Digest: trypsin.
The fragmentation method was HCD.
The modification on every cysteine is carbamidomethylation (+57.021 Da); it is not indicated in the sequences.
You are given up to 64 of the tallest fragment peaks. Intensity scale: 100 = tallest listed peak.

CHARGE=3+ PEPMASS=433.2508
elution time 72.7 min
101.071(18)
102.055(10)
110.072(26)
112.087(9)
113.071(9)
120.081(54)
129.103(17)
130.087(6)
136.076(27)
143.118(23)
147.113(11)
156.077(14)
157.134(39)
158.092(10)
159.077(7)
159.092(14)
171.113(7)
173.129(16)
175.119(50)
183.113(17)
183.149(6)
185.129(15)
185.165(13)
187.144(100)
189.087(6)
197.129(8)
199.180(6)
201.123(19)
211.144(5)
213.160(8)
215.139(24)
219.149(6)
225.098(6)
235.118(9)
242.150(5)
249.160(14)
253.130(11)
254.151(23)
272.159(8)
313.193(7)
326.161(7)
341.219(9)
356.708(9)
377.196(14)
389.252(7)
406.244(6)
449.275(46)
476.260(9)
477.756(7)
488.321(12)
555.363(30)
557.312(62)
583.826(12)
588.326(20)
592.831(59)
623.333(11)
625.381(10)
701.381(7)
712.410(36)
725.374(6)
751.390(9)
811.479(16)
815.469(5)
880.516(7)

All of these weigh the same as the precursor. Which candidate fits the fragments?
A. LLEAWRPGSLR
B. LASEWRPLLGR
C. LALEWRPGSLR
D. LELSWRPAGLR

B - LASEWRPLLGR. b and y ions matched: 2 for A, 7 for B, 4 for C and 2 for D.

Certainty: 0.99
Marked peaks:
  102.055 imm. E
  112.087 imm. R-NH3
  157.134 a2
  158.092 y1-NH3
  159.092 imm. W
  175.119 y1
  185.129 b2
  254.151 b3-H2O
  272.159 b3
  449.275 y7(2+)
  555.363 y5
  557.312 y9(2+)
  583.826 y10-H2O(2+)
  592.831 y10(2+)
  725.374 b6-H2O
  880.516 y7-NH3
Likely co-fragmented peptide: TLGTLVSHVTLR, charge 3, m/z 432.93; its peaks: b2 215.139, y3 389.252, y4 488.321, y5 625.381, y6 712.410, y7 811.479